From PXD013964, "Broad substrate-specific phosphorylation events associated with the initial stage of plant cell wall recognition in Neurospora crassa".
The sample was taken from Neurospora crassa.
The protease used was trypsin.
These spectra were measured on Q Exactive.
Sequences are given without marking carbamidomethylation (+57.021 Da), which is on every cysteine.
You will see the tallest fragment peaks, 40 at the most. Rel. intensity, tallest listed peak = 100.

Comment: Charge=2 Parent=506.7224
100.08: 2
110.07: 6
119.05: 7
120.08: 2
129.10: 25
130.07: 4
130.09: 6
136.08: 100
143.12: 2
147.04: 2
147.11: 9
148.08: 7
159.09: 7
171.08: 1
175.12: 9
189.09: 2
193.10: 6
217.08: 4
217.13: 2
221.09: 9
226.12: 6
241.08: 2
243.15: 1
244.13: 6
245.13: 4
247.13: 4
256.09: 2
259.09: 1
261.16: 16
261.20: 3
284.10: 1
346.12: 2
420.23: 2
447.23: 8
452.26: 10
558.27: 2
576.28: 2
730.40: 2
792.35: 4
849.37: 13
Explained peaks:
mz,ion
147.11,y1
261.16,y2
447.23,y3
576.28,y4
792.35,y6
849.37,y7
221.09,b2
129.10,y1-H2O
130.09,y1-NH3
243.15,y2-H2O
244.13,y2-NH3
558.27,y4-H2O
193.10,a2
189.09,int(SE-CO)
217.08,int(SE)
241.08,int(EE-H2O)
259.09,int(EE)
346.12,int(SEE)
136.08,Y immonium
159.09,W immonium
Possible identities:
#1 YGSEEWNK | 99%
Mods: none
Chemical formula: C45H61N11O16
Calculated mass: 1011.4298 Da
Mass error: +0.5 ppm
Cleavages seen: 6 of 7
Residues whose order the peaks leave open: S3-E4